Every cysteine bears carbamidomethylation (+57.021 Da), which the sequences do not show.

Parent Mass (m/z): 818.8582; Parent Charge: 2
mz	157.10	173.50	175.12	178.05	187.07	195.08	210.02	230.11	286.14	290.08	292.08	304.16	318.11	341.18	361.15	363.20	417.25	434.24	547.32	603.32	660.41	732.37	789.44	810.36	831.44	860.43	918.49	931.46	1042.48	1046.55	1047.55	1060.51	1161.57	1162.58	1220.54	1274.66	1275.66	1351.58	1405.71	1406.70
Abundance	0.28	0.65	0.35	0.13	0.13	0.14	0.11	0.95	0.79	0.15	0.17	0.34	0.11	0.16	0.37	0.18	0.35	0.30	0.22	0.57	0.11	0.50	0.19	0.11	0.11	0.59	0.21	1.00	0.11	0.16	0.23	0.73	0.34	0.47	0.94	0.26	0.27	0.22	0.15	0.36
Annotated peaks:
175.12 y1
304.16 y2
417.25 y3
603.32 y4
732.37 y5
860.43 y6
931.46 y7
1060.51 y8
1220.54 y9
1351.58 y10
157.10 b2
286.14 b3
1042.48 y8-H2O
187.07 int GE
290.08 int CE
292.08 int MC
318.11 int GEM
Possible sequences:
#1 VGEMCEAQEWIER (0.99)
Molecular formula: C68H105N19O24S2 | Calculated monoisotopic mass: 1635.7021 Da | Explained intensity: 54% | Cleavages seen: 11 of 12 | From protein: Protein mono-ADP-ribosyltransferase PARP9 (Parp9, Q8CAS9) | Measured neutral mass: 1635.702 Da | Order not fixed by the main ion series: V1-G2

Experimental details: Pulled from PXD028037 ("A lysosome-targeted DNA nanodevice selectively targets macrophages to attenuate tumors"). The material is from Mus musculus. Cells lysed in 4% sodium deoxycholate, reduced with DTT, alkylated with iodoacetamide, trypsin digested overnight, SDC removed by TFA precipitation, desalted on Oasis HLB µElution plate; LC-MS/MS on Orbitrap Fusion Lumos. The protein sample was treated with trypsin for digestion. Spectra were recorded on Orbitrap Fusion Lumos using HCD fragmentation.